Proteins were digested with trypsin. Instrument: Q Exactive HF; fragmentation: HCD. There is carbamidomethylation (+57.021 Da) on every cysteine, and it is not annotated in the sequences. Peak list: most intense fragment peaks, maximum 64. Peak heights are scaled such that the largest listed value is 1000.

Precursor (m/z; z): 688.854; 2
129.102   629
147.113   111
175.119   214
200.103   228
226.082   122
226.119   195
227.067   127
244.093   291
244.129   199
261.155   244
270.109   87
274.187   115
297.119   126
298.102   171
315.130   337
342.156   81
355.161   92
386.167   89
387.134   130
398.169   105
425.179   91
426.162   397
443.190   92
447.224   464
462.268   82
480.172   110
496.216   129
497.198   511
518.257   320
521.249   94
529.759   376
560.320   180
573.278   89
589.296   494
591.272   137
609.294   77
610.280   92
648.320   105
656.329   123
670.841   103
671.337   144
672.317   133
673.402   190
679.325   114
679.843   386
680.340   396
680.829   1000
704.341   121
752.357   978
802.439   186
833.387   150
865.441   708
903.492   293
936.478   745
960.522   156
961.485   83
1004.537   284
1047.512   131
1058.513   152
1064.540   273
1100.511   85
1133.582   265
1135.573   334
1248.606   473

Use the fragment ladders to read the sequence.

A precursor at m/z 688.854 with charge 2+ means a neutral mass of 1375.693 Da.

Series: y; read from: C-terminus; start: water plus a proton (19.018):
y1 175.119: +156.101 = R
y? 447.224: +272.105 = a stretch that the mass alone does not identify
y? 560.320: +113.096 = L/I
y? 673.402: +113.082 = L/I
y? 802.439: +129.037 = E
y? 903.492: +101.053 = T
y? 1004.537: +101.045 = T
y? 1133.582: +129.045 = E
y? 1248.606: +115.024 = D
Intact peptide (MH+) less the final y ion: 128.09 = K

These singly charged ions give only part of the sequence: KDETTELL<gap 272.105>R. L = Leu or Ile.

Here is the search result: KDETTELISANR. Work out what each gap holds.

SAN accounts for the 272.105 gap (calc. 272.112).
The peptide's calculated mass is 1375.694 Da.

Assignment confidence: 99%
Assignments:
- y1, 175.119
- b2-H2O, 226.119
- b2, 244.129
- b3-H2O, 355.161
- y4, 447.224
- y5, 560.320
- y6, 673.402
- prec-H2O²⁺, 679.843
- prec-NH3²⁺, 680.340
- y7, 802.439
- y8, 903.492
- y9, 1004.537
- y10, 1133.582
- y11, 1248.606
Probable co-eluting peptide: QDAQALYAAGENK/2 at m/z 689.83, with y1 147.113, b2 244.093, y2 261.155, b3 315.130, b4 443.190, y5 518.257, y6 589.296, y7 752.357, y8 865.441, y9 936.478, y10 1064.540, y11 1135.573